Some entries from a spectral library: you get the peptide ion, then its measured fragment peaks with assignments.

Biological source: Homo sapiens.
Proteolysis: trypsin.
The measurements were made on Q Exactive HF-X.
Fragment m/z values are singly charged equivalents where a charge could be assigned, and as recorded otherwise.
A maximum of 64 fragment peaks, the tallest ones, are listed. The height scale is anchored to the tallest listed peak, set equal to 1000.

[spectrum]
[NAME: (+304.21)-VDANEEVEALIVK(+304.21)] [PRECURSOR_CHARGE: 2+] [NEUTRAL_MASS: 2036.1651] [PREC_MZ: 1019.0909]
Product m/z & Abund & Annotation \\
110.07 & 14 &  \\
136.08 & 16 &  \\
138.06 & 58 &  \\
168.07 & 31 &  \\
175.12 & 20 &  \\
204.09 & 22 &  \\
226.06 & 12 &  \\
230.17 & 71 &  \\
232.18 & 15 &  \\
233.18 & 26 &  \\
274.09 & 15 &  \\
300.44 & 16 &  \\
305.21 & 68 & whole tag \\
323.23 & 59 &  \\
376.29 & 16 & a(1) \\
388.29 & 27 &  \\
404.28 & 78 & b(1) \\
420.24 & 20 &  \\
450.32 & 22 &  \\
451.32 & 224 & y(1) \\
519.31 & 90 & b(2) \\
548.38 & 15 &  \\
550.39 & 127 & y(2) \\
563.40 & 14 &  \\
564.29 & 27 &  \\
565.37 & 18 &  \\
590.35 & 26 & b(3) \\
607.34 & 44 &  \\
663.47 & 82 & y(3) \\
664.44 & 12 &  \\
665.44 & 18 &  \\
702.34 & 25 &  \\
704.39 & 25 & b(4) \\
720.35 & 23 &  \\
749.48 & 13 &  \\
776.56 & 48 & y(4) \\
782.48 & 13 &  \\
783.48 & 18 &  \\
833.43 & 41 & b(5) \\
847.59 & 53 & y(5) \\
962.48 & 103 & b(6) \\
976.64 & 52 & y(6) \\
1061.54 & 94 & b(7) \\
1075.71 & 22 & y(7) \\
1190.59 & 104 & b(8) \\
1204.74 & 19 & y(8) \\
1211.61 & 16 &  \\
1240.76 & 52 &  \\
1261.62 & 127 & b(9) \\
1374.71 & 133 & b(10) \\
1487.80 & 93 & b(11) \\
1519.88 & 30 &  \\
1586.86 & 53 & b(12) \\
1634.90 & 25 &  \\
1697.91 & 32 &  \\
1809.02 & 16 &  \\
1876.06 & 15 &  \\
1877.04 & 84 &  \\
1882.06 & 241 &  \\
2020.16 & 91 &  \\
2037.18 & 1000 & prec \\
2895.44 & 18 &  \\
2896.49 & 24 &  \\
2900.49 & 67 &  \\
Match probability: 99%

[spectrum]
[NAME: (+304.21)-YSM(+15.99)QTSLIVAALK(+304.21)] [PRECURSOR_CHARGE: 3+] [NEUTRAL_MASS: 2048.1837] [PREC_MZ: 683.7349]
Product m/z & Abund & Annotation \\
110.07 & 233 &  \\
120.08 & 113 &  \\
136.08 & 64 & imm. Y \\
143.12 & 49 & internal VA-CO \\
171.08 & 66 &  \\
171.11 & 84 & internal VA \\
175.12 & 54 &  \\
185.16 & 49 & internal IV-CO \\
199.18 & 43 &  \\
201.12 & 44 & internal SL \\
209.46 & 138 &  \\
212.10 & 58 &  \\
213.16 & 63 & internal IV \\
230.17 & 126 &  \\
232.18 & 57 &  \\
233.18 & 70 &  \\
242.15 & 56 & internal VAA \\
281.12 & 57 &  \\
284.20 & 43 & internal IVA \\
305.21 & 142 & whole tag \\
323.22 & 211 &  \\
328.19 & 38 &  \\
351.68 & 66 &  \\
360.19 & 199 &  \\
383.71 & 74 &  \\
388.29 & 61 &  \\
406.70 & 38 &  \\
418.30 & 45 &  \\
443.23 & 90 &  \\
450.32 & 47 &  \\
451.32 & 1000 & y(1) \\
459.74 & 75 &  \\
468.28 & 161 & b(1) \\
468.74 & 37 &  \\
483.22 & 87 &  \\
486.74 & 49 &  \\
534.28 & 49 &  \\
537.30 & 86 & b(2)-H2O \\
555.31 & 109 & b(2) \\
564.40 & 614 & y(2) \\
622.83 & 56 &  \\
625.39 & 39 &  \\
635.44 & 440 & y(3) \\
702.35 & 371 & b(3) \\
706.48 & 427 & y(4) \\
766.41 & 48 & b(4)-CH4SO \\
805.55 & 253 & y(5) \\
830.40 & 488 & b(4) \\
886.43 & 40 &  \\
913.44 & 279 & b(5)-H2O \\
918.63 & 52 & y(6) \\
931.45 & 786 & b(5) \\
936.47 & 42 &  \\
956.45 & 105 &  \\
982.46 & 875 &  \\
1000.47 & 972 & b(6)-H2O \\
1018.48 & 341 & b(6) \\
1067.57 & 41 & b(7)-CH4SO \\
1095.54 & 128 &  \\
1103.57 & 38 & a(7) \\
1113.56 & 578 & b(7)-H2O \\
1131.57 & 471 & b(7) \\
1244.65 & 58 & b(8) \\
1856.09 & 72 &  \\
Match probability: 99%

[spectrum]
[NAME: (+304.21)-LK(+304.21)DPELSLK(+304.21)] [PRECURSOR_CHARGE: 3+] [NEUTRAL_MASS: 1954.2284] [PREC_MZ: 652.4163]
Product m/z & Abund & Annotation \\
110.07 & 1000 &  \\
120.08 & 401 &  \\
136.08 & 142 &  \\
158.09 & 60 &  \\
173.15 & 48 &  \\
175.12 & 201 &  \\
179.17 & 61 &  \\
227.10 & 53 &  \\
230.17 & 461 &  \\
232.18 & 71 &  \\
233.18 & 174 &  \\
246.16 & 46 &  \\
273.13 & 46 &  \\
288.20 & 51 &  \\
300.44 & 70 &  \\
305.21 & 402 & whole tag \\
323.22 & 732 &  \\
348.26 & 53 &  \\
376.25 & 179 &  \\
382.14 & 47 &  \\
388.29 & 156 &  \\
390.30 & 86 & a(1) \\
406.26 & 98 &  \\
418.30 & 230 & b(1) \\
434.26 & 63 &  \\
451.32 & 728 & y(1) \\
489.34 & 93 &  \\
508.34 & 125 &  \\
522.36 & 71 &  \\
548.34 & 46 &  \\
564.41 & 182 & y(2) \\
615.30 & 94 &  \\
686.41 & 54 &  \\
693.45 & 50 &  \\
705.41 & 139 &  \\
764.52 & 106 & y(4) \\
776.45 & 81 &  \\
803.50 & 62 &  \\
804.49 & 364 &  \\
808.50 & 69 &  \\
809.50 & 140 &  \\
810.51 & 262 &  \\
829.48 & 136 &  \\
833.49 & 77 &  \\
835.50 & 97 &  \\
847.49 & 103 &  \\
965.63 & 920 & b(3) \\
990.62 & 630 & y(6) \\
1080.62 & 283 &  \\
1104.61 & 78 &  \\
1105.64 & 56 & y(7) \\
1191.72 & 171 & b(5) \\
1193.71 & 86 &  \\
1233.65 & 69 &  \\
1340.77 & 118 &  \\
1391.84 & 58 & b(7) \\
1630.98 & 57 &  \\
1633.97 & 131 &  \\
1640.99 & 47 &  \\
1642.99 & 47 &  \\
1645.00 & 186 &  \\
1651.82 & 53 &  \\
1794.11 & 253 &  \\
1799.12 & 278 &  \\
Match probability: 98%